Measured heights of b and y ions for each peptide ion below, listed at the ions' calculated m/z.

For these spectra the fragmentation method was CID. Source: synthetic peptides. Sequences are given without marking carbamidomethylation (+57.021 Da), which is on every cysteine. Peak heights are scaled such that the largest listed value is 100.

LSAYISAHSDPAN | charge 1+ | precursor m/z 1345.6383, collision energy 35
640.269 = 10 y6
706.377 = 1 b7
711.306 = 4 y7
798.338 = 9 y8
843.436 = 20 b8
911.422 = 3 y9
930.468 = 13 b9
1045.495 = 100 b10
1074.485 = 2 y10
1142.548 = 2 b11
1145.522 = 5 y11
1213.585 = 28 b12
1232.554 = 2 y12

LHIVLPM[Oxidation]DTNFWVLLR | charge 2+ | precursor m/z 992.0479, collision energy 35
364.234 = 17 b3
401.287 = 2 y3
463.303 = 18 b4
500.355 = 2 y4
576.387 = 44 b5
686.435 = 2 y5
704.358 = 8 y11(2+)
760.900 = 1 y12(2+)
820.475 = 2 b7
833.503 = 2 y6
848.450 = 2 b14(2+)
866.976 = 5 y14(2+)
935.502 = 9 b8
947.546 = 2 y7
1048.594 = 6 y8
1150.593 = 1 b10
1163.621 = 2 y9
1297.661 = 2 b11
1310.656 = 2 y10
1407.709 = 100 y11
1483.740 = 1 b12
1520.793 = 20 y12
1582.809 = 3 b13
1619.861 = 13 y13
1732.945 = 6 y14
1808.977 = 1 b15

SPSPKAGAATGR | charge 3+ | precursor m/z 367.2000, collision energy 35
167.098 = 2 y3(2+)
185.092 = 35 b2
202.616 = 3 y4(2+)
232.140 = 5 y2
272.124 = 2 b3
333.188 = 12 y3
348.687 = 9 b8(2+)
384.206 = 4 b9(2+)
404.225 = 7 y4
414.738 = 28 y9(2+)
434.730 = 2 b10(2+)
458.254 = 100 y10(2+)
463.241 = 1 b11(2+)
497.272 = 5 b5
506.780 = 5 y11(2+)
532.284 = 2 y6
603.321 = 3 y7
696.367 = 3 b8

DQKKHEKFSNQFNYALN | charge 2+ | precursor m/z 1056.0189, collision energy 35
500.283 = 2 b4
759.378 = 2 b12(2+)
766.384 = 5 b6
816.400 = 5 b13(2+)
869.415 = 2 y7
870.429 = 2 y14(2+)
894.479 = 5 b7
897.932 = 14 b14(2+)
933.450 = 26 b15(2+)
934.476 = 7 y15(2+)
983.458 = 3 y8
989.992 = 100 b16(2+)
998.505 = 19 y16(2+)
1041.548 = 4 b8
1128.580 = 2 b9
1217.559 = 2 y10
1242.623 = 3 b10
1345.654 = 4 y11
1370.681 = 3 b11
1474.696 = 2 y12
1517.750 = 4 b12
1611.755 = 5 y13
1631.792 = 2 b13
1739.850 = 1 y14

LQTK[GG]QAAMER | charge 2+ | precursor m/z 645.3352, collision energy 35
242.150 = 19 b2
289.142 = 1 y5(2+)
304.162 = 14 y2
343.198 = 7 b3
435.202 = 36 y3
474.240 = 4 y7(2+)
506.239 = 39 y4
524.764 = 100 y8(2+)
558.279 = 1 b9(2+)
577.276 = 42 y5
585.336 = 15 b4
588.793 = 88 y9(2+)
705.335 = 50 y6
713.394 = 12 b5
784.431 = 15 b6
855.468 = 18 b7
947.473 = 27 y7
986.509 = 14 b8
1048.520 = 79 y8
1115.551 = 10 b9

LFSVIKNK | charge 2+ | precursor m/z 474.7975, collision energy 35
147.113 = 4 y1
261.160 = 32 b2
301.205 = 1 y5(2+)
344.723 = 16 b6(2+)
348.192 = 8 b3
389.251 = 13 y3
418.255 = 29 y7(2+)
447.260 = 26 b4
502.335 = 21 y4
560.344 = 4 b5
601.403 = 12 y5
688.439 = 100 b6
802.482 = 6 b7
835.504 = 6 y7

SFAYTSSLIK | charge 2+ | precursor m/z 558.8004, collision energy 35
235.108 = 30 b2
260.197 = 3 y2
306.145 = 20 b3
373.281 = 2 y3
441.750 = 4 y8(2+)
460.313 = 14 y4
469.208 = 13 b4
515.284 = 4 y9(2+)
547.345 = 20 y5
570.256 = 4 b5
648.393 = 37 y6
657.288 = 4 b6
811.456 = 41 y7
857.404 = 5 b8
882.493 = 100 y8
970.488 = 16 b9

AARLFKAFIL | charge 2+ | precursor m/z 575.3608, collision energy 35
245.186 = 16 y2
299.183 = 16 b3
344.219 = 4 b6(2+)
379.737 = 12 b7(2+)
392.254 = 10 y3
412.267 = 14 b4
426.273 = 2 y7(2+)
453.271 = 33 b8(2+)
463.292 = 2 y4
504.324 = 4 y8(2+)
509.813 = 100 b9(2+)
539.842 = 4 y9(2+)
559.335 = 96 b5
591.386 = 6 y5
687.430 = 53 b6
738.455 = 2 y6
758.467 = 35 b7
851.539 = 4 y7
905.536 = 31 b8
1018.620 = 4 b9

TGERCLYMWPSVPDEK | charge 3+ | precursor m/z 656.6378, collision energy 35
276.155 = 6 y2
386.198 = 38 y7(2+)
440.703 = 4 b7(2+)
479.237 = 13 y8(2+)
488.235 = 11 y4
506.223 = 14 b8(2+)
544.758 = 2 y9(2+)
587.304 = 3 y5
599.263 = 100 b9(2+)
626.289 = 2 y10(2+)
647.789 = 18 b10(2+)
674.336 = 9 y6
691.305 = 2 b11(2+)
717.335 = 3 b6
740.839 = 9 b12(2+)
771.388 = 99 y7
846.879 = 5 b14(2+)
880.398 = 6 b7
911.400 = 2 b15(2+)
957.468 = 10 y8
1011.439 = 18 b8
1088.508 = 3 y9
1197.518 = 18 b9

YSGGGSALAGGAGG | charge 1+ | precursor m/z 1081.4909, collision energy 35
502.262 = 19 y7
573.299 = 4 y8
660.331 = 4 y9
693.320 = 30 b8
717.353 = 3 y10
764.357 = 43 b9
774.374 = 6 y11
821.379 = 21 b10
831.396 = 30 y12
878.400 = 21 b11
918.428 = 3 y13
949.437 = 100 b12
1006.459 = 41 b13

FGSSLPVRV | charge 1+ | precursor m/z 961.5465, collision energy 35
292.129 = 1 b3
470.309 = 9 y4
492.245 = 4 b5
583.393 = 9 y5
670.425 = 9 y6
688.366 = 3 b7
757.457 = 10 y7
814.478 = 6 y8
844.468 = 100 b8